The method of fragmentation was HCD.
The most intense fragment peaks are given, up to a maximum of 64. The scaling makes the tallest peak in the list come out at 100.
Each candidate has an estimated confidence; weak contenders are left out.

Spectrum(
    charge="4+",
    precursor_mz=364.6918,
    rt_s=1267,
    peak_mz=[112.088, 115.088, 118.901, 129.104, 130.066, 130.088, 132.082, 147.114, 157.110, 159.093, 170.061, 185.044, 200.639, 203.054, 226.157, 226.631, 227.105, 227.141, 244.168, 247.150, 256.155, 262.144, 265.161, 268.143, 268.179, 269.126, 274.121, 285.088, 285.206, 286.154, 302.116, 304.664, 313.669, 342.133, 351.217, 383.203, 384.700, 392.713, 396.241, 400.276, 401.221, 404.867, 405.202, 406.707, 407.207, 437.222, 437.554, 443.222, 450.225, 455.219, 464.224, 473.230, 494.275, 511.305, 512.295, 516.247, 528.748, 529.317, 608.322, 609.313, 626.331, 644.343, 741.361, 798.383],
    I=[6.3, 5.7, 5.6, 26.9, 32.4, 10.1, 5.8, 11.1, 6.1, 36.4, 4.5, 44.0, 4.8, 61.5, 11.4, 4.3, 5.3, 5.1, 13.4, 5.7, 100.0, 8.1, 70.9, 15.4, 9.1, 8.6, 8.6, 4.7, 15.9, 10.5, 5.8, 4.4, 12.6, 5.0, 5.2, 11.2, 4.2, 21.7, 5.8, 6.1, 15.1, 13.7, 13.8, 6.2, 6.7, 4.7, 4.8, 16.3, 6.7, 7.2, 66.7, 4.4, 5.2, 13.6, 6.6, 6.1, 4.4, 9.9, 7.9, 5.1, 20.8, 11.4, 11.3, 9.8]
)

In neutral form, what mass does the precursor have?
By the relation M = (m/z − 1.00728) × 4, M is 1454.738 Da.

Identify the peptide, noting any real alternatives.
KPREDWDEPKR
Match confidence: very high, 99%

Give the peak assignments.
256.155: b4^2 | 265.161: y4^2 | 464.224: b7^2 | 159.093: immonium W | 626.331: b5 | 443.222: y10^3 | 285.206: y2-H2O | 268.143: int RE-H2O | 511.305: b4 | 313.669: b5^2 | 226.157: b2 | 644.343: y5 | 286.154: int RE | 529.317: y4 | 274.121: int DW-CO | 608.322: b5-H2O | 455.219: b7-H2O^2 | 407.207: y6-NH3^2 | 112.088: immonium R-NH3 | 406.707: b6^2 | 157.110: y1-H2O | 302.116: int DW | 247.150: b4-H2O^2 | 227.105: int EP | 494.275: b4-NH3 | 342.133: int DEP | 200.639: y3^2 | 473.230: y7^2 | 528.748: b8^2 | 304.664: b5-H2O^2